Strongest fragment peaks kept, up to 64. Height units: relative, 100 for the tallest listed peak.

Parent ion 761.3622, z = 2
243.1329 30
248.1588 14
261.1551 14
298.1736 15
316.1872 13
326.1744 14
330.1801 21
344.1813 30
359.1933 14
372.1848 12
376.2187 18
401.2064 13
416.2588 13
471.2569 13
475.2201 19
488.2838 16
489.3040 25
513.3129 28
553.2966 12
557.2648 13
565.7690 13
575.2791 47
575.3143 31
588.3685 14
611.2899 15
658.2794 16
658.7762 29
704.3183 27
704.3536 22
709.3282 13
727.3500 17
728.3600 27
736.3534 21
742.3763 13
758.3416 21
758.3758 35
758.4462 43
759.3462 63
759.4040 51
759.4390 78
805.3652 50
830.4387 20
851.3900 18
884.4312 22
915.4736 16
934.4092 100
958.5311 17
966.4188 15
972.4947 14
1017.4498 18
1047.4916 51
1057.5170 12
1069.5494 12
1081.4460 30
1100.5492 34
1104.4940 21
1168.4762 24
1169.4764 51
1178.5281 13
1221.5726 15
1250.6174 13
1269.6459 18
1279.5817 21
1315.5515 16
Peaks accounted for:
  575.2791 y5
  704.3183 y6 +E
  805.3652 y7 +T
  934.4092 y8 +E
  1047.4916 y9 +I
  1178.5281 y10 +M
  1279.5817 y11 +T
  243.1329 b2 +LE
  344.1813 b3 +T
  475.2201 b4 +M
  557.2648 y5-H2O
  316.1872 a3
Match: LETMIETEPSESR - 0.99
Modifications: none
Bond coverage: 7 of 12
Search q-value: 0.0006
Neutral mass: 1520.710 Da

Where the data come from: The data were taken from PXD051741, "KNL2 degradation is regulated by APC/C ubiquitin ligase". The sample analysed here came from Arabidopsis thaliana. The digest was prepared with trypsin. Instrument = maXis.